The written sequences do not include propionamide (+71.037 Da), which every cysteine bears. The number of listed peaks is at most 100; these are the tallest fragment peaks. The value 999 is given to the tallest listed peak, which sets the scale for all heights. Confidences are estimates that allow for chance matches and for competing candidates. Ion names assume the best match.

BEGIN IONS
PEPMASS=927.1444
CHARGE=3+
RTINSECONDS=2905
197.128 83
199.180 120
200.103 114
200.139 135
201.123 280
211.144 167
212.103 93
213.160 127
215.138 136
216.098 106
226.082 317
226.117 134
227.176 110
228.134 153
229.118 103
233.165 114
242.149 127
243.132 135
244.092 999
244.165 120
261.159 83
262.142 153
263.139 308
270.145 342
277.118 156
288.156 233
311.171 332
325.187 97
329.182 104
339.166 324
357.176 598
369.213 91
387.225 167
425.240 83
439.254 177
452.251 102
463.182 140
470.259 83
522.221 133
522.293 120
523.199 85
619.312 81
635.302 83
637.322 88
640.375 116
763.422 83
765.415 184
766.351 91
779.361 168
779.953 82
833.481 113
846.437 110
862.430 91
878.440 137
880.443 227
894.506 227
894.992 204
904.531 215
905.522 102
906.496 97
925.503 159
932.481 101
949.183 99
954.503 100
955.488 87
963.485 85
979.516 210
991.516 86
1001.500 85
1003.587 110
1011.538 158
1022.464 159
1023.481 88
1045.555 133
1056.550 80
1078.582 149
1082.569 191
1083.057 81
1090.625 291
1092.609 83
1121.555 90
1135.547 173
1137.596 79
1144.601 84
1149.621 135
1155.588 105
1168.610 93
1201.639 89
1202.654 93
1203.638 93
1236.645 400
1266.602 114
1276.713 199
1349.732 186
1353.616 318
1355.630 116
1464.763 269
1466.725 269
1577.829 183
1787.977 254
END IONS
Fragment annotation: 244.092 [b2] | 357.176 [b3] | 1236.645 [y11] | 339.166 [b3-H2O] | 226.082 [b2-H2O] | 1464.763 [y13] | 1787.977 [y16] | 880.443 [y7] | 894.506 [y16++] | 979.516 [y8] | 1349.732 [y12] | 765.415 [y6] | 1577.829 [y14] | 439.254 [int PLLD] | 262.142 [y2] | 1078.582 [y9] | 1149.621 [y10] | 522.293 [y4] | 216.098 [a2] | 1155.588 [y21++] | 329.182 [a3] | 452.251 [b4-H2O] | 325.187 [int NPL] | 1203.638 [y22-NH3++] | 862.430 [y7-H2O] | 637.322 [y5] | 470.259 [b4] | 619.312 [y5-H2O]
Rank 1: ENILFGM[Oxidation]GNPLLDISAVVDKDFLDK (0.99)
PTMs: oxidation on M7
Formula: C125H199N29O40S
Precursor error: -1.3 ppm
From protein: Adenosine kinase (ADK, P55263)
Position in protein: 23-47
Species: Homo sapiens
Neutral mass: 2778.411 Da
Residues the ladder does not order: E1-N2, F5-N9, P10-L11, F22-L23, D24-K25

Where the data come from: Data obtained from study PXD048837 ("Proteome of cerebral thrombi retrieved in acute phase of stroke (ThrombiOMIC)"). Source species: Homo sapiens. Experimental condition: material: cerebral thrombus; clinical group: acute ischemic stroke with large vessel occlusion; treatment: mechanical thrombectomy; extract: gel portion 130-40 kDa, in-gel tryptic digest. Proteolysis was carried out with trypsin. Which instrument and fragmentation? Q Exactive and HCD.